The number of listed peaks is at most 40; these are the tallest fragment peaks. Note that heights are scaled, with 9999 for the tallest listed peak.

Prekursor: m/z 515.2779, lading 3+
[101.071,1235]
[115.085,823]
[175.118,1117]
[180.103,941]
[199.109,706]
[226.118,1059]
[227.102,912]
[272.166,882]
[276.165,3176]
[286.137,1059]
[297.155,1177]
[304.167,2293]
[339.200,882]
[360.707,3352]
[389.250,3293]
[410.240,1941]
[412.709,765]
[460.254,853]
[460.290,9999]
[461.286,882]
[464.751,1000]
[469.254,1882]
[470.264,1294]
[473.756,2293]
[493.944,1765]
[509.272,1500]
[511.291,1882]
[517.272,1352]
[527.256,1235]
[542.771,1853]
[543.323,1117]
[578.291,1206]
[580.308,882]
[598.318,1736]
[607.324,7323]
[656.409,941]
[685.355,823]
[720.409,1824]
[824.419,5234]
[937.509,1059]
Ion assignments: y1+ +R 175.12, y2+ +T 276.17, y3+ +L 389.25, y4+ +A 460.29, y5+ +M[+15.9949] 607.32, y5++ 304.17, y6+ +L 720.41, y6++ 360.71, y8++ +PE 473.76, y9++ +S 517.27, b3+ +APQ 297.16, b4+ +L 410.24, b5+ +T 511.29, b6+ +S 598.32, b8+ +PE 824.42, b9+ +L 937.51, y5-CH4SO+ 543.32, y5-CH4SO++ 272.17, y6-CH4SO+ 656.41, y8-H2O++ 464.75, b6-H2O+ 580.31, p-CH4SO+++ 493.94, p-H2O+++ 509.27, internal PE-CO 199.11, internal PQ 226.12, internal PE 227.10, internal TSP 286.14, immonium Q 101.07
Possible sequences:
  APQLTSPELM[+15.9949]ALTR, probability 0.98
Modifications: oxidation on M10
Chemical formula: C66H114N18O22S
Calculated monoisotopic mass: 1542.8076 Da
Precursor mass error: +2.8 ppm
Matched intensity: 82%
Neutral mass: 1542.812 Da

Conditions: Proteins were subjected to digestion with trypsin. Tandem mass spectra were obtained by HCD.